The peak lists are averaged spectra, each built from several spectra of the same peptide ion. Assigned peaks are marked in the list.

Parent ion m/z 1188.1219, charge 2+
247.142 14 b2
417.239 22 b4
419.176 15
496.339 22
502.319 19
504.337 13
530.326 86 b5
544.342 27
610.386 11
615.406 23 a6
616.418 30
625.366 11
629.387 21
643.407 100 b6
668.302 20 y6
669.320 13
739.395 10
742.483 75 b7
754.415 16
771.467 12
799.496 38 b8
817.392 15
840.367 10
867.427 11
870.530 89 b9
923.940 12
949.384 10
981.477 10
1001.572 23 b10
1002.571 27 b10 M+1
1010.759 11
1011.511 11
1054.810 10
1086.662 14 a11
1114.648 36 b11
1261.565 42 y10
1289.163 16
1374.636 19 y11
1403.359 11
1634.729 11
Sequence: VFIGLIVGAMLPYWFSAMTMK - very strong, 99%
Chemical formula: C115H175N23O25S3 | Calculated monoisotopic mass: 2374.2292 Da | Matched intensity: 64% | Residues whose order the peaks leave open: V1-F2, I3-G4, P12-F15, S16-K21

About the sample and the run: The sample was taken from Zea mays. The peptide ions were fragmented by CID.